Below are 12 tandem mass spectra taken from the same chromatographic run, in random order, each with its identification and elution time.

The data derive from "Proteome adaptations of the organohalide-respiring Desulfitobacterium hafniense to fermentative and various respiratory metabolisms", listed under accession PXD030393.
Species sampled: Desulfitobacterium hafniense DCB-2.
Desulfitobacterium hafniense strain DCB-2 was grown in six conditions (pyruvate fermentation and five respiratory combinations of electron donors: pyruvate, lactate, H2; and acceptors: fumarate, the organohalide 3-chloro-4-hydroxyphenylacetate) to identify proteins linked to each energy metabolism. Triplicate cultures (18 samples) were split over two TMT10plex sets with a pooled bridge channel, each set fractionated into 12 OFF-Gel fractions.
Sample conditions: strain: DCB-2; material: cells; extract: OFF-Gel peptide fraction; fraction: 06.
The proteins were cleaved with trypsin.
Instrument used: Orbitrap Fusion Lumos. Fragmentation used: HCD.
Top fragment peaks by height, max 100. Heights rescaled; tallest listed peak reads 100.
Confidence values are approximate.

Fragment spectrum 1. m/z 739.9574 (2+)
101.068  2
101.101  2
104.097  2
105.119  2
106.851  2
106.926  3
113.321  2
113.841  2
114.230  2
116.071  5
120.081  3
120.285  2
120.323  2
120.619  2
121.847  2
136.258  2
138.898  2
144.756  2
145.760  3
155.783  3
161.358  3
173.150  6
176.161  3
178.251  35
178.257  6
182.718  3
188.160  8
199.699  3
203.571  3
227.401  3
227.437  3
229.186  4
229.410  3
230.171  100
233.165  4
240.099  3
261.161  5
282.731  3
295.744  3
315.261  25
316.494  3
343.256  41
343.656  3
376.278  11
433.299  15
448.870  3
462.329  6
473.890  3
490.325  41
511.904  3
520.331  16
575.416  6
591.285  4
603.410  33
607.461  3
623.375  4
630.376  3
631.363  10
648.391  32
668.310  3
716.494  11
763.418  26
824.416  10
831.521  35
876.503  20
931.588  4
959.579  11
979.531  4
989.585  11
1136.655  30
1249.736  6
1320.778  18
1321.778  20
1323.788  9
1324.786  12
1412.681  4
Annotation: 120.081 immonium F, 230.171 tag ion, 233.165 internal FL-CO, 261.161 internal FL, 315.261 a1, 343.256 b1, 376.278 y1, 433.299 y2, 462.329 a2, 490.325 b2, 520.331 y3, 575.416 a3, 603.410 b3, 630.376 y4-H2O, 631.363 y4-NH3, 648.391 y4, 716.494 b4, 763.418 y5, 831.521 b5, 876.503 y6, 931.588 a6, 959.579 b6, 989.585 y7, 1136.655 y8
Proposed sequence: [TMT6plex]-IFLLDQSGK[TMT6plex]
P(correct): 0.99
Close rivals: -
Elution time: 103.4 minutes

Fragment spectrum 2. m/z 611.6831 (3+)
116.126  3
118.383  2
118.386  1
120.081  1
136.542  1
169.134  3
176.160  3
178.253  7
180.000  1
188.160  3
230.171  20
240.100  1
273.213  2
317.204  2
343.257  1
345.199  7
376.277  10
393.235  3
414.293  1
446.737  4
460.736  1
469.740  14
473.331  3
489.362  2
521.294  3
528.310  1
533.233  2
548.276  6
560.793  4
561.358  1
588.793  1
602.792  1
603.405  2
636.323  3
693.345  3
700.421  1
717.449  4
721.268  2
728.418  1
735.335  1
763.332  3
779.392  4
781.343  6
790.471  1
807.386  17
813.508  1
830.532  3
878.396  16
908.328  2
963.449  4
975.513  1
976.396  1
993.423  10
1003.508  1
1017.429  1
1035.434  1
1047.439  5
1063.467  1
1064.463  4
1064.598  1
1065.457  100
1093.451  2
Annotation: 230.171 tag ion, 376.277 y1, 393.235 b1, 489.362 y2, 521.294 b2, 603.405 y3, 636.323 b3, 693.345 b4, 700.421 y4-NH3, 717.449 y4, 779.392 a5, 807.386 b5, 813.508 y5-NH3, 830.532 y5, 975.513 a7, 1003.508 b7
Proposed sequence: [TMT6plex]-YQN[Deamidated]GNPVINNIK[TMT6plex]
P(correct): 0.98
Close rivals: -
Elution time: 83.7 minutes

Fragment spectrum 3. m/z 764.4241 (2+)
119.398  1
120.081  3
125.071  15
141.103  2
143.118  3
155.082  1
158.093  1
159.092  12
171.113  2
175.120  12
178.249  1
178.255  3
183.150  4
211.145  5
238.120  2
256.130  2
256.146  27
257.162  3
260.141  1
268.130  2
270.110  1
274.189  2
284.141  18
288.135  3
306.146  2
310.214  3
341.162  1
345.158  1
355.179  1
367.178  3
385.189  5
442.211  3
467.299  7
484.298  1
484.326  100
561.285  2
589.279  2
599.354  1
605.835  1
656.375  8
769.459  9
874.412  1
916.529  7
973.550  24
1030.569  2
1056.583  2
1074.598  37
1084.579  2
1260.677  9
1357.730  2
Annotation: 120.081 immonium F, 143.118 a2, 158.093 y1-NH3, 159.092 immonium W, 171.113 b2, 175.120 y1, 183.150 internal PI-CO, 211.145 internal PI, 256.146 internal PW-CO, 257.162 y2-NH3, 260.141 internal WT-CO, 270.110 internal GDP, 274.189 y2, 284.141 internal PW, 288.135 internal WT, 306.146 internal TGF, 310.214 internal PIV, 345.158 internal WTG, 355.179 internal APW, 367.178 internal PWT-H2O, 385.189 internal PWT, 442.211 internal PWTG, 467.299 y4-NH3, 484.326 y4, 589.279 internal PWTGF, 599.354 y5, 656.375 y6, 769.459 y7, 916.529 y8, 973.550 y9, 1056.583 y10-H2O, 1074.598 y10, 1260.677 y11, 1357.730 y12
Proposed sequence: VAPWTGFLGDPIVR
P(correct): 0.99
Close rivals: -
Elution time: 110.7 minutes

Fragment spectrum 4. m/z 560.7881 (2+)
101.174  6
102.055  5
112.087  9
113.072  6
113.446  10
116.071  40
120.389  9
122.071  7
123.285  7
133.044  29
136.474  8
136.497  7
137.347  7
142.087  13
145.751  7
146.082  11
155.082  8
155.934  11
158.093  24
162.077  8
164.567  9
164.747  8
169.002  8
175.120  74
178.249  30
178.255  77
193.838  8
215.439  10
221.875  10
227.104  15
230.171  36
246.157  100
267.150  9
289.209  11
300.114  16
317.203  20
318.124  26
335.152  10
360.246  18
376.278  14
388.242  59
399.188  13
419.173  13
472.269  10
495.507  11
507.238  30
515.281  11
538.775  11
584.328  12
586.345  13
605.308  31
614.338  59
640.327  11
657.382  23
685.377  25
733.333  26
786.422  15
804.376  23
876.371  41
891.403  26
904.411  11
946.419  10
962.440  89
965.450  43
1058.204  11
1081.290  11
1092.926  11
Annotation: 102.055 immonium E, 112.087 immonium R-NH3, 133.044 immonium C(cam), 158.093 y1-NH3, 175.120 y1, 230.171 tag ion, 289.209 a1, 317.203 b1, 318.124 y2-NH3, 335.152 y2, 360.246 a2, 388.242 b2, 399.188 internal PEAT, 419.173 y3-NH3, 507.238 y4, 586.345 a4, 614.338 b4, 657.382 a5, 685.377 b5, 733.333 y6, 786.422 b6, 804.376 y7
Proposed sequence: [TMT6plex]-SAPEATC[Carbamidomethyl]R
P(correct): 0.99
Close rivals: -
Elution time: 42.1 minutes

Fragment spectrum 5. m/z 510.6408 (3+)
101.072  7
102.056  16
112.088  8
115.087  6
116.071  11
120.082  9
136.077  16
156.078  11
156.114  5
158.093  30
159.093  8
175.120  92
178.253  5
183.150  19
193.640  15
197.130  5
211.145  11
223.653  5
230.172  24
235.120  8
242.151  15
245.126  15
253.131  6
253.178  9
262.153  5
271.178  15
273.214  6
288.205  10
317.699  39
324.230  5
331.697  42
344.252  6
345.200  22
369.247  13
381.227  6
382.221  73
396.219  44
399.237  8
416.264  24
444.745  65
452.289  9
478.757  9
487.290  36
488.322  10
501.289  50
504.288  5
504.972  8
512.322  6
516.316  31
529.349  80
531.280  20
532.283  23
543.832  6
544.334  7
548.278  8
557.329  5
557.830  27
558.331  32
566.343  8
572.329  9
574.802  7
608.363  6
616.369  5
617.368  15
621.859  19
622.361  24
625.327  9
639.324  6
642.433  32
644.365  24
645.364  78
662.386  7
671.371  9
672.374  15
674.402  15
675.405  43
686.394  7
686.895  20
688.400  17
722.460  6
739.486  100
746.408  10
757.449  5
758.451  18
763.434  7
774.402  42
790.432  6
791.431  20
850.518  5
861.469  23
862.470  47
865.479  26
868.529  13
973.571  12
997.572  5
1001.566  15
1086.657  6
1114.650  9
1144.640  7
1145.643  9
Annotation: 101.072 immonium Q, 102.056 immonium E, 112.088 immonium R-NH3, 120.082 immonium F, 158.093 y1-NH3, 175.120 y1, 183.150 internal PI-CO, 193.640 b1++, 211.145 internal PI, 230.172 tag ion, 242.151 internal LQ, 271.178 y2-NH3, 288.205 y2, 324.230 internal PIL, 331.697 b3++, 382.221 y9+++, 396.219 b4++, 399.237 y3-NH3, 416.264 y3, 444.745 b5++, 452.289 internal PILQ, 501.289 b6++, 512.322 y4-NH3, 516.316 b2-NH3, 529.349 y4, 557.830 b7++, 558.331 b7++ iso1, 621.859 b8++, 622.361 b8++ iso1, 642.433 y5, 645.364 b3-NH3, 662.386 b3, 722.460 y6-NH3, 739.486 y6, 763.434 a4, 774.402 b4-NH3, 791.431 b4, 850.518 y7-H2O, 868.529 y7, 973.571 a6, 997.572 y8, 1001.566 b6, 1086.657 a7, 1114.650 b7, 1144.640 y9, 1145.643 y9 iso1
Proposed sequence: [TMT6plex]-RFEEPILQIR
P(correct): 0.99
Close rivals: -
Elution time: 84.2 minutes

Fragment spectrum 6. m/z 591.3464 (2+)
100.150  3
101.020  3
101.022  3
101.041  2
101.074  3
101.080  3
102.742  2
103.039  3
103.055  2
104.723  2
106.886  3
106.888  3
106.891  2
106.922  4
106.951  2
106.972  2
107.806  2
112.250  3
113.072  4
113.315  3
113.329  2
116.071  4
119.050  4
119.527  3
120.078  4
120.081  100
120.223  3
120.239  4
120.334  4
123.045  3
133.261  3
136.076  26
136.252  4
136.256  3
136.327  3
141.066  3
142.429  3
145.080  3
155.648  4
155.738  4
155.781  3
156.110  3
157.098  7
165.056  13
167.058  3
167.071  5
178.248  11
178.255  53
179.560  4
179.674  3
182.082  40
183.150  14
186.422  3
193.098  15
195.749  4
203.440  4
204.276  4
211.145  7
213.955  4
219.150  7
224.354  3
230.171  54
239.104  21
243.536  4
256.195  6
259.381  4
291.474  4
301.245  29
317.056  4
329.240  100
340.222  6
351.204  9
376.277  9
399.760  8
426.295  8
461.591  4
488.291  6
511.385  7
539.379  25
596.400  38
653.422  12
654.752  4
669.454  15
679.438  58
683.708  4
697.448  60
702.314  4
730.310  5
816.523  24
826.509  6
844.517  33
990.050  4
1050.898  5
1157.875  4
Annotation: 120.081 immonium F, 136.076 immonium Y, 157.098 internal VG, 182.082 y1, 183.150 internal PI-CO, 211.145 internal PI, 230.171 tag ion, 239.104 y2, 301.245 a1, 329.240 b1, 426.295 b2, 511.385 a3, 539.379 b3, 596.400 b4, 669.454 a5, 679.438 b5-H2O, 697.448 b5, 816.523 a6, 826.509 b6-H2O, 844.517 b6
Proposed sequence: [TMT6plex]-VPIGTFVGY
P(correct): 0.99
Close rivals: -
Elution time: 114.0 minutes

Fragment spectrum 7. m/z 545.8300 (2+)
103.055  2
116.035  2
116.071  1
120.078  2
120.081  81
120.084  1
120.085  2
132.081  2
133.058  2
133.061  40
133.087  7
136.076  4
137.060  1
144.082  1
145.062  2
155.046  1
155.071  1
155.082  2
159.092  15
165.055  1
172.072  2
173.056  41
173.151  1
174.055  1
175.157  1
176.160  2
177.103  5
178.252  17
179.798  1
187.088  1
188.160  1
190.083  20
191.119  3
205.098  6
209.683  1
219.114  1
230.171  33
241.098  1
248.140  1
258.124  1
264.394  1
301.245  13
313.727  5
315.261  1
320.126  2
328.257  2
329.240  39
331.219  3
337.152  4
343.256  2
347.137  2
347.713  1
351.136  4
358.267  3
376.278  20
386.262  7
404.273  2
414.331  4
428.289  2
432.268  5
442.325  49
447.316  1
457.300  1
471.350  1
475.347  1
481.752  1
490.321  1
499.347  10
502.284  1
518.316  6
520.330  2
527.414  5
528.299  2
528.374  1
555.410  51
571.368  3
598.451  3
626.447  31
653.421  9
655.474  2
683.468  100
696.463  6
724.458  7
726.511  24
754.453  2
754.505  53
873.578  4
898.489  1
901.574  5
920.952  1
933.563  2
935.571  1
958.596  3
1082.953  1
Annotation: 116.035 y1-NH3, 120.081 immonium F, 133.061 y1, 172.072 y2-H2O, 173.056 y2-NH3, 177.103 internal FG-CO, 190.083 y2, 191.119 internal AF-CO, 205.098 internal FG, 219.114 internal AF, 230.171 tag ion, 301.245 a1, 320.126 y3-NH3, 329.240 b1, 337.152 y3, 414.331 a2, 442.325 b2, 527.414 a3, 555.410 b3, 598.451 a4, 626.447 b4, 655.474 a5, 683.468 b5, 726.511 a6, 754.505 b6, 873.578 a7, 901.574 b7, 958.596 b8
Proposed sequence: [TMT6plex]-VLLAGAFGN
P(correct): 0.99
Close rivals: -
Elution time: 111.0 minutes

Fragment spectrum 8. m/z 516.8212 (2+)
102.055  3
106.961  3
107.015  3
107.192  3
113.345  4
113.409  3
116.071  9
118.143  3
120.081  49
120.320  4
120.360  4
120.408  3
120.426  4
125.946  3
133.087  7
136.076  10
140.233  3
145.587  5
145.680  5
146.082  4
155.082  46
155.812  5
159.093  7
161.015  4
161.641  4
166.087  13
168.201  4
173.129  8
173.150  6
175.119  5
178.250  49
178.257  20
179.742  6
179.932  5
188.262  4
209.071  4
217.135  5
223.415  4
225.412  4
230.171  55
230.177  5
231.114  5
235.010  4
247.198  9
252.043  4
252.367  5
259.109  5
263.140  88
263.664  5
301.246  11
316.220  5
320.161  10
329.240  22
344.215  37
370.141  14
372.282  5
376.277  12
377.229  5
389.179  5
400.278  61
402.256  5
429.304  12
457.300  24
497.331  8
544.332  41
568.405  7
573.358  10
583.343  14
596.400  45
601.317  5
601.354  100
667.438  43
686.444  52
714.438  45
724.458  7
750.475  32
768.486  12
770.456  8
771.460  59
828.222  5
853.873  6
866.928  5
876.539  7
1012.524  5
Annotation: 120.081 immonium F, 166.087 y1, 230.171 tag ion, 301.246 a1, 329.240 b1, 372.282 a2, 400.278 b2, 497.331 b3, 568.405 a4, 596.400 b4, 667.438 b5, 750.475 b6-H2O, 768.486 b6
Proposed sequence: [TMT6plex]-VAPVATVF
P(correct): 0.99
Close rivals: -
Elution time: 106.8 minutes

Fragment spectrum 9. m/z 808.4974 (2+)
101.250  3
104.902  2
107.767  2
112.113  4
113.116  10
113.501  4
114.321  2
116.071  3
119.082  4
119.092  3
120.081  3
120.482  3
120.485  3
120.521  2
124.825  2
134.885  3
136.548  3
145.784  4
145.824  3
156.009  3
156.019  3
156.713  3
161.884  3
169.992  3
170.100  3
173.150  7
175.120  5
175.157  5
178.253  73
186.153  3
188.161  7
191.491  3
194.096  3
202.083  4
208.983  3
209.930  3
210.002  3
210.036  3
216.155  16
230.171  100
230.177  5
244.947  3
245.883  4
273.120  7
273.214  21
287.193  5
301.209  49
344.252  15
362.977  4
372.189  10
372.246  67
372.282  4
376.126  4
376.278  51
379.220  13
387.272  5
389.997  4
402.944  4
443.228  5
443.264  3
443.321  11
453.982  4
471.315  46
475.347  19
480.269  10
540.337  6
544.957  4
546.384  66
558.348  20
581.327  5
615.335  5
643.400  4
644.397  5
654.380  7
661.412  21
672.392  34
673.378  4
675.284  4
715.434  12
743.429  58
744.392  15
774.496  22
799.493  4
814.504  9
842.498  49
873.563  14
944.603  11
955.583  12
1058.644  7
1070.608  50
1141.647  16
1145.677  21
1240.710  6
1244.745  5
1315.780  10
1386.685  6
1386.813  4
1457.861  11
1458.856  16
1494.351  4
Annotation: 202.083 internal SN, 230.171 tag ion, 273.120 internal SNA, 273.214 a1, 301.209 b1, 344.252 a2, 372.189 internal AVSN, 372.246 b2, 376.278 y1, 443.321 a3, 471.315 b3, 475.347 y2, 540.337 b4-H2O, 546.384 y3, 558.348 b4, 643.400 y4-H2O, 644.397 a5, 654.380 b5-H2O, 661.412 y4, 672.392 b5, 715.434 a6, 743.429 b6, 774.496 y5, 799.493 p-H2O++, 814.504 a7, 842.498 b7, 873.563 y6, 944.603 y7, 955.583 b8, 1058.644 y8, 1070.608 b9, 1141.647 b10, 1145.677 y9, 1240.710 b11, 1244.745 y10, 1315.780 y11
Proposed sequence: [TMT6plex]-AAVSNAVIDAVK[TMT6plex]
P(correct): 0.99
Close rivals: -
Elution time: 89.7 minutes

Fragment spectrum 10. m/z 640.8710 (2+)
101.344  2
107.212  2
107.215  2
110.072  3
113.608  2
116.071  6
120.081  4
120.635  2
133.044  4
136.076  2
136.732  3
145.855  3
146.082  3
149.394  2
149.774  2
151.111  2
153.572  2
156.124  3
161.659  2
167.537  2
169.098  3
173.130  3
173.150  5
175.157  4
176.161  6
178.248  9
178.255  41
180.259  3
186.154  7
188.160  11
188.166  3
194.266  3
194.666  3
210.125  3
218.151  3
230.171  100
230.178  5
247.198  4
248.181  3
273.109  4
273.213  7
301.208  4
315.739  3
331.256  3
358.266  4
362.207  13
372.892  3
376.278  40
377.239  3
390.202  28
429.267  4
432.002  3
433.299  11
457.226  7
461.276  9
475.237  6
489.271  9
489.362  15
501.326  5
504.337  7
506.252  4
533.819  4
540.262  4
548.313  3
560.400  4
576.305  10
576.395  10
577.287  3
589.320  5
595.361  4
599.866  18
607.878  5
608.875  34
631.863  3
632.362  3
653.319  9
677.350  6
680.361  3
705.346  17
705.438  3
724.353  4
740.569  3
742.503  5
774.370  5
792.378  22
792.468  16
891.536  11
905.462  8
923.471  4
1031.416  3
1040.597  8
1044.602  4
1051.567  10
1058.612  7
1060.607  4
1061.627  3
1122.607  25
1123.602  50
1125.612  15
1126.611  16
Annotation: 133.044 immonium C(cam), 230.171 tag ion, 358.266 y1-H2O, 362.207 a1, 376.278 y1, 390.202 b1, 461.276 a2, 489.271 b2, 489.362 y2, 548.313 a3, 576.305 b3, 576.395 y3, 631.863 p-H2O++, 632.362 p-NH3++, 677.350 a4, 705.346 b4, 705.438 y4, 774.370 b5-H2O, 792.378 b5, 792.468 y5, 891.536 y6, 905.462 b6
Proposed sequence: [TMT6plex]-C[Carbamidomethyl]VSESLK[TMT6plex]
P(correct): 0.99
Close rivals: -
Elution time: 67.0 minutes

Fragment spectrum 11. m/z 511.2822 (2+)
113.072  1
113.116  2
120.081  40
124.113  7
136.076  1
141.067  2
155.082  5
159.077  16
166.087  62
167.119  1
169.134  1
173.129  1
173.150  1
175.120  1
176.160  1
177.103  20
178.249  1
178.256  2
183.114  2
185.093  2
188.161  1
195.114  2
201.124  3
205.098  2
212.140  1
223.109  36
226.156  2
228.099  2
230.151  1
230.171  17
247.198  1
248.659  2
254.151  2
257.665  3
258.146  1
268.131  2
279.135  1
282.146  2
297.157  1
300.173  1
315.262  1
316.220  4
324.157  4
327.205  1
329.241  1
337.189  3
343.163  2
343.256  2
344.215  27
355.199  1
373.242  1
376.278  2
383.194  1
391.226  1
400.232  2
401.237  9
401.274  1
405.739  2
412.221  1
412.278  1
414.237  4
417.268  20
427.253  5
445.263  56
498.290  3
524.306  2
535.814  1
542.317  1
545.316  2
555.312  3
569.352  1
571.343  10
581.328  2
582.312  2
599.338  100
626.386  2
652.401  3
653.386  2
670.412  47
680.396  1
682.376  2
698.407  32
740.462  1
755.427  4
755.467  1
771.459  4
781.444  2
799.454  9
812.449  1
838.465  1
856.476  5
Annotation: 120.081 immonium F, 141.067 internal TG-H2O, 155.082 internal PG, 159.077 internal TG, 166.087 y1, 173.129 internal VT-CO, 183.114 internal VT-H2O, 201.124 internal VT, 205.098 y2-H2O, 223.109 y2, 230.171 tag ion, 254.151 internal PGV, 258.146 internal GVT, 316.220 a1, 324.157 y3, 344.215 b1, 355.199 internal TPGV, 412.221 internal PGVTG, 417.268 a2, 427.253 b2-H2O, 445.263 b2, 524.306 b3-H2O, 542.317 b3, 571.343 a4, 581.328 b4-H2O, 582.312 b4-NH3, 599.338 b4, 670.412 a5, 680.396 b5-H2O, 698.407 b5, 771.459 a6, 781.444 b6-H2O, 799.454 b6, 838.465 b7-H2O, 856.476 b7
Proposed sequence: [TMT6plex]-NTPGVTGF
P(correct): 0.99
Close rivals: -
Elution time: 82.0 minutes

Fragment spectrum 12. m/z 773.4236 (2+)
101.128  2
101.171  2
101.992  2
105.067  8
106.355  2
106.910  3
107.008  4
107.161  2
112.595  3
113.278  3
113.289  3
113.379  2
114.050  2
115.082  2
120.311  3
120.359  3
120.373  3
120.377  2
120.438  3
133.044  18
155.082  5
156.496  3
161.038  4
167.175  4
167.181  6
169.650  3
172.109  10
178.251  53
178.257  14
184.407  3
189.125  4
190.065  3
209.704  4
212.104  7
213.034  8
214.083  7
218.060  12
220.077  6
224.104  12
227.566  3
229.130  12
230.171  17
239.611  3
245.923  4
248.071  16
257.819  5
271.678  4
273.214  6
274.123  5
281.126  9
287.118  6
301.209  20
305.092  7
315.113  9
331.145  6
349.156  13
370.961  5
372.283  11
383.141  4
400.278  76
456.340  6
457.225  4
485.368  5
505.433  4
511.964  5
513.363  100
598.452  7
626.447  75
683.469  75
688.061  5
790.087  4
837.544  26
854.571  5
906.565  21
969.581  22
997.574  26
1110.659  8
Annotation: 133.044 immonium C(cam), 155.082 internal GP, 189.125 y2, 190.065 internal GC[Carbamidomethyl]-CO, 212.104 internal GPG, 218.060 internal GC[Carbamidomethyl], 220.077 internal SC[Carbamidomethyl]-CO, 230.171 tag ion, 248.071 internal SC[Carbamidomethyl], 273.214 a1, 274.123 internal C[Carbamidomethyl]I, 301.209 b1, 305.092 internal SC[Carbamidomethyl]G, 315.113 internal PGC[Carbamidomethyl], 331.145 y3-H2O, 349.156 y3, 372.283 a2, 400.278 b2, 485.368 a3, 513.363 b3, 598.452 a4, 626.447 b4, 683.469 b5, 837.544 b7, 969.581 a8, 997.574 b8, 1110.659 b9
Proposed sequence: [TMT6plex]-AVIIGPGC[Carbamidomethyl]ISC[Carbamidomethyl]GL
P(correct): 0.99
Close rivals: -
Elution time: 111.7 minutes